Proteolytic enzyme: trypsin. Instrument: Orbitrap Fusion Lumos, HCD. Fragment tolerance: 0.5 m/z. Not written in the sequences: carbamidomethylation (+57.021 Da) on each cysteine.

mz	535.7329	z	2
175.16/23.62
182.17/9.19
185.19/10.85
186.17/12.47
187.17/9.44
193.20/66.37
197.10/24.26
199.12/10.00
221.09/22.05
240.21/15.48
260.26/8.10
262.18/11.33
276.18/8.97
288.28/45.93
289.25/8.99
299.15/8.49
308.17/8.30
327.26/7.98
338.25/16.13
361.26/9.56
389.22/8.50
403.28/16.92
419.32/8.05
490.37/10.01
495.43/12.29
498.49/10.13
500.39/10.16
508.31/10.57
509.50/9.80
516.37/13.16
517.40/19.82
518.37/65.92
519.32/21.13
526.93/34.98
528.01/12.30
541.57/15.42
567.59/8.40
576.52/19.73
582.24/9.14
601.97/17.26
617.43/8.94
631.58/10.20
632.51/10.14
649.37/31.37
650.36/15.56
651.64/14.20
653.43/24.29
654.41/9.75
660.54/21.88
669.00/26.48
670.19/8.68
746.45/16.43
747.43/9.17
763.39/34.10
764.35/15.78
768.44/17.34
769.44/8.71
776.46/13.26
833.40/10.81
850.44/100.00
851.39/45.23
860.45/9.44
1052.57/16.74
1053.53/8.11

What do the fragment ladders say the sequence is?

The neutral mass of the precursor (m/z 535.7329, 2+) is 1069.451 Da.

The y ions, taken from the C-terminus, build up from water plus a proton (19.018):
y1 175.16: +156.14 = R
y2 288.28: +113.12 = L/I
y3 403.28: +115.00 = D
y4 518.37: +115.09 = D
y5 649.37: +131.00 = M
y6 763.39: +114.02 = N
y7 850.44: +87.05 = S
From: last y ion; to: whole peptide (MH+); difference: 220.02 = perhaps G + Y (order unknown)

Series: b; read from: N-terminus; start: a proton (1.007):
b2 221.09: +220.08 = perhaps G + Y (order unknown)
b3 308.17: +87.08 = S

These singly charged ions give only part of the sequence: {220.08}SNMDDLR. Leu and Ile weigh the same, so both are written L.

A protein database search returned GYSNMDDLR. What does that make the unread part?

- GY: calculated 220.085, observed 220.08
The whole peptide comes to 1069.450 Da, against 1069.451 measured.

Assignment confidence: 99%
Interpreted peaks:
| m/z | ion |
|---|---|
| 175.16 | y1 |
| 288.28 | y2 |
| 403.28 | y3 |
| 518.37 | y4 |
| 649.37 | y5 |
| 763.39 | y6 |
| 850.44 | y7 |
| 221.09 | b2 |
| 308.17 | b3 |
| 833.40 | y7-17 |
| 193.20 | a2 |
| 526.93 | p-18^2+ |
| 519.32 | y4 isotope |
| 650.36 | y5 isotope |
| 764.35 | y6 isotope |
| 851.39 | y7 isotope |